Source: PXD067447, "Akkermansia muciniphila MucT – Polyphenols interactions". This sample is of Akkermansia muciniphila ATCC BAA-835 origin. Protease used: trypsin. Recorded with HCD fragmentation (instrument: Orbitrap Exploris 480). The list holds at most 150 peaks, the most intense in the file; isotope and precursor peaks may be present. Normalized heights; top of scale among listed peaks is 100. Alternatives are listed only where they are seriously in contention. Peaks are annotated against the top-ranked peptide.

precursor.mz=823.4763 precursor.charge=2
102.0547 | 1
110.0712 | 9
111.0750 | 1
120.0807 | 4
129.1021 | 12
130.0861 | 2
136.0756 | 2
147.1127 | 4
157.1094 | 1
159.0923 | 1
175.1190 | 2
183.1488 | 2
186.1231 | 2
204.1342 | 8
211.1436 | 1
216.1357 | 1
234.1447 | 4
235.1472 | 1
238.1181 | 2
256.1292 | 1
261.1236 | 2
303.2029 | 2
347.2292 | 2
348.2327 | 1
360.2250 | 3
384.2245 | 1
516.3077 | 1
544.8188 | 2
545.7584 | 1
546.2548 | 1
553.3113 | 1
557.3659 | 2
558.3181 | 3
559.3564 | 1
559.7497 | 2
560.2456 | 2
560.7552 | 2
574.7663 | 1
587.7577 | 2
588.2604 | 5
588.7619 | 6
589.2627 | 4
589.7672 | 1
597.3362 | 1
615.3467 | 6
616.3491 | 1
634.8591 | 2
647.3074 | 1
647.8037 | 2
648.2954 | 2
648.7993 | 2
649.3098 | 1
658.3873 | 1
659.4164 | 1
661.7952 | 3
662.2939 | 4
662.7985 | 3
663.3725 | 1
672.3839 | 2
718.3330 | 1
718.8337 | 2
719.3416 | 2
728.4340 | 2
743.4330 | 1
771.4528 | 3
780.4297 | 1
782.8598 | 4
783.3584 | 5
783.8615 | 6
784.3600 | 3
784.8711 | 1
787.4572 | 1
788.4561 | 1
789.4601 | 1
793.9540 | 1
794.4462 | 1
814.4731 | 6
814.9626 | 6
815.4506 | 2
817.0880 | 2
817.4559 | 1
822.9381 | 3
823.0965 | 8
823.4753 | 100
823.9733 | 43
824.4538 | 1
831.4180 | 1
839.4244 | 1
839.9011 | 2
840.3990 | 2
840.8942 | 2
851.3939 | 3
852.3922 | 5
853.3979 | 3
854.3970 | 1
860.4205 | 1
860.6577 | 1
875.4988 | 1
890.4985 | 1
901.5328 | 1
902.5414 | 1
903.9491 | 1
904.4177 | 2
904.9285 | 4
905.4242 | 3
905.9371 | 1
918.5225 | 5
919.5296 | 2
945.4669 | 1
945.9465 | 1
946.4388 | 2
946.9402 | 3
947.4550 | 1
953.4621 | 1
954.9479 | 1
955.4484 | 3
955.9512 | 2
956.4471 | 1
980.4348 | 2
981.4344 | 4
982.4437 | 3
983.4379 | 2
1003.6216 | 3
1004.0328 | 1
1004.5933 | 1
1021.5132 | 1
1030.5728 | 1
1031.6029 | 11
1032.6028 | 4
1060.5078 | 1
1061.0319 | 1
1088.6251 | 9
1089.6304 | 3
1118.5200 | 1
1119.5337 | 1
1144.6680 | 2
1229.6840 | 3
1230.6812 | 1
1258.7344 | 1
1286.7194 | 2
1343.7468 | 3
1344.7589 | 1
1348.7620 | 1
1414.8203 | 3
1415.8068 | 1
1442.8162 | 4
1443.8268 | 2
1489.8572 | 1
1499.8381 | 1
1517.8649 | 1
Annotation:
147.1127	y1
204.1342	y2
303.2029	y3
360.2250	y4
615.3467	y7
728.4340	y8
875.4988	y9
771.4528	b7
918.5225	b8
1031.6029	b9
516.3077	b9(2+)
1088.6251	b10
544.8188	b10(2+)
1286.7194	b12
1343.7468	b13
672.3839	b13(2+)
1442.8162	b14
1499.8381	b15
129.1021	y1-18
130.0861	y1-17
186.1231	y2-18
597.3362	y7-18
634.8591	b12-18(2+)
663.3725	b13-18(2+)
1258.7344	a12
1414.8203	a14
814.4731	parent-18(2+)
814.9626	parent-17(2+)
823.4753	parent(2+)
238.1181	internal GPT-18
256.1292	internal GPT
120.0807	immonium F
616.3491	y7 M+1
823.9733	parent(2+) M+1
919.5296	b8 M+1
1032.6028	b9 M+1
1089.6304	b10 M+1
1344.7589	b13 M+1
1443.8268	b14 M+1
Call: RPIGSFLFLGPTGVGK (prob. 0.99)
Modifications: none; Calculated mass: 1644.9352 Da; Error: +1.8 ppm; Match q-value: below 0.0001; Order taken from the database: R1-L7, P11-T12